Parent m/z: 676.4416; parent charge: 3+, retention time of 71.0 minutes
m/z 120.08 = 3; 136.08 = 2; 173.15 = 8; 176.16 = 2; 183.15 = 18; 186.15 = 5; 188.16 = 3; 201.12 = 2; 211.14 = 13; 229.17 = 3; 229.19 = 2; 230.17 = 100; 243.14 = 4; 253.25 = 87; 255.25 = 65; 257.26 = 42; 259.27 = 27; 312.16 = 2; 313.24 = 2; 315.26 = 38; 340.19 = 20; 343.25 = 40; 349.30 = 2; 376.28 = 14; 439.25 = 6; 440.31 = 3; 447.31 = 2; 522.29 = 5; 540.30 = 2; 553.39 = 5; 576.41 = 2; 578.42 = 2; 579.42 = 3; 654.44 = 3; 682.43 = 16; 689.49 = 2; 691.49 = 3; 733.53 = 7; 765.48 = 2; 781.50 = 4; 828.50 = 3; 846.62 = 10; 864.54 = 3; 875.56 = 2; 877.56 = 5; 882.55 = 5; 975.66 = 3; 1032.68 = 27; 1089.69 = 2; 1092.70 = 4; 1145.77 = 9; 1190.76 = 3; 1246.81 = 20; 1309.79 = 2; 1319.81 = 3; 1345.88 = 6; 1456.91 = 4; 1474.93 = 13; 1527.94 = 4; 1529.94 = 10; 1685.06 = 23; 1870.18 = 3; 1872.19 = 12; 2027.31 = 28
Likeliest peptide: [TMT6plex]-LPIEVTIGELK[TMT6plex]K[TMT6plex]
Estimated confidence: confident
Error: +0.9 ppm | Bonds covered: 11 of 11 | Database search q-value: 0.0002 | Observed mass: 2026.303 Da
Fragment ions: 230.17 tag ion | 343.25 b1 | 315.26 a1 | 2027.31 parent | 1032.68 y5 | 1685.06 y11 | 340.19 int. PIE | 1246.81 y7 | 682.43 b4 | 376.28 y1 | 1474.93 y9 | 846.62 y3 | 1145.77 y6 | 733.53 y2 | 1345.88 y8 | 439.25 int. PIEV | 553.39 b3 | 882.55 b6 | 1456.91 y9-H2O | 781.50 b5 | 864.54 b6-H2O | 975.66 y4 | 654.44 a4 | 440.31 b2 | 540.30 int. PIEVT

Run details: The biological source of the sample is Lathyrus oleraceus subsp. oleraceus. Protein isolate from pea seeds, TMT labelling, fractionation into 8 fractions per plex, LC-MS/MS on Q Exactive. Proteolytic enzyme: trypsin. What were the spectra measured on? Q Exactive.